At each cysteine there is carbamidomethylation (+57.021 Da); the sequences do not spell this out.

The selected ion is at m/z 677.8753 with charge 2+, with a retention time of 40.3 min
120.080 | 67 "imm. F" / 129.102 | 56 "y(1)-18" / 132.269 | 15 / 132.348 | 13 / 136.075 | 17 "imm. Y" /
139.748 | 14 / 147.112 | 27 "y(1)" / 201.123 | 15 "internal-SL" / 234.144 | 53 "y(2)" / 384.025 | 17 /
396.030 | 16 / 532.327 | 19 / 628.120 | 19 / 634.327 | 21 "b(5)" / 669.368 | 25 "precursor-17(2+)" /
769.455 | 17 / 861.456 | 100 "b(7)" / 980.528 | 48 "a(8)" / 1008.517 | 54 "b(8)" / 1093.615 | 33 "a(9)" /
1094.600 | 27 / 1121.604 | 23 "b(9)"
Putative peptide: RNYSLLNFLSK (confidence 99%)
PTMs: none; Precursor mass error: -3.3 ppm; Share of listed intensity explained: 77%; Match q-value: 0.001; Protein match: Vitamin K epoxide reductase domain-containing protein (Fjoh_1294, A5FKE9); Position in protein: 333-343; Taxon: Flavobacterium johnsoniae; Neutral mass: 1353.736 Da

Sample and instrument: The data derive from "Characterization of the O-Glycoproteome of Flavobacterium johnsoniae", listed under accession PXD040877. In terms of species, the sample is from Flavobacterium johnsoniae UW101. The sample: strain: UW101; extract: SDS-PAGE gel bands, trypsin digest. Digestion of the proteins employed trypsin. The instrument used was Orbitrap Fusion Lumos.